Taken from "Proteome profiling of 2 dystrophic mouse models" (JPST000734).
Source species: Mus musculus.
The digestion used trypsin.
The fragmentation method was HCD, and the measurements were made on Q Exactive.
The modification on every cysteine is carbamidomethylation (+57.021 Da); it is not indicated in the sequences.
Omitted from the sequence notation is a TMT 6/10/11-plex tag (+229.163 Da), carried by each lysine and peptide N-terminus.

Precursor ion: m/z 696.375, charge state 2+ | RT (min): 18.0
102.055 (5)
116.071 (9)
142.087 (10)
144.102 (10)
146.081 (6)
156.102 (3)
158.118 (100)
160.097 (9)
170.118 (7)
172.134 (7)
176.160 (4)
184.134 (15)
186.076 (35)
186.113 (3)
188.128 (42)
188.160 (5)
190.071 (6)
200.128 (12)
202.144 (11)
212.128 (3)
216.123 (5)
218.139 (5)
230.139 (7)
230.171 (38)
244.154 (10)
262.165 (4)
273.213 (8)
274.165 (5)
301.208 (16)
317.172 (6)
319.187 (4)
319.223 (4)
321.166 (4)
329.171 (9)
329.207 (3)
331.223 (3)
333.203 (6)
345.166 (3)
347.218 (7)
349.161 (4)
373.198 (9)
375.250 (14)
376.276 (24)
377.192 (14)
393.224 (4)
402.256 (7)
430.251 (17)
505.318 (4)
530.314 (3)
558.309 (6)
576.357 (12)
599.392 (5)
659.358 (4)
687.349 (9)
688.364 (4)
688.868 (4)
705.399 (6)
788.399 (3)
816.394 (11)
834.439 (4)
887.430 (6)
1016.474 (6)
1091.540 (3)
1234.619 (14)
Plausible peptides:
1. AEQEEAEK (prob. 0.99)
Mods: only the fixed ones; Formula: C53[13C]8H100N12[15N]2O22; Share of listed intensity explained: 30%; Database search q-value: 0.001; Species: Mus musculus; Observed mass: 1390.735 Da
Assigned peaks: 376.276 y1, 505.318 y2, 576.357 y3, 705.399 y4, 834.439 y5, 1091.540 y7, 301.208 b1, 430.251 b2, 558.309 b3, 687.349 b4, 816.394 b5, 887.430 b6, 1016.474 b7, 273.213 a1, 402.256 a2, 530.314 a3, 659.358 a4, 788.399 a5, 102.055 E immonium, 230.171 whole tag